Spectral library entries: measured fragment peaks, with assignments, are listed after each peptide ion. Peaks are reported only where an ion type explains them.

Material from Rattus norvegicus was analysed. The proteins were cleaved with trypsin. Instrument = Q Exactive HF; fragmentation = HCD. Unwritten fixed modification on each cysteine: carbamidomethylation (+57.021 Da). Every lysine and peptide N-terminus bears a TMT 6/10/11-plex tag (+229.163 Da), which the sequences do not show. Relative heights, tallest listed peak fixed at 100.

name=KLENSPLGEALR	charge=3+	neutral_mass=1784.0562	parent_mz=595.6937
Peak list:
102.056 (8) imm E
112.088 (12) imm R-NH3
158.094 (15) y(1)-NH3
175.119 (92) y(1)
230.171 (100) whole tag
359.243 (18) y(3)
415.286 (20) b(3)++
472.303 (22) b(4)++
515.821 (21) b(5)++
545.313 (9) y(5)
589.693 (9) parent-H2O+++
590.021 (23) parent-NH3+++
620.896 (15) b(7)++
649.404 (12) b(8)++
713.918 (31) b(9)++
749.439 (21) b(10)++
755.443 (24) y(7)
805.980 (12) b(11)++
956.526 (9) y(9)
$$$$
Match probability: 99%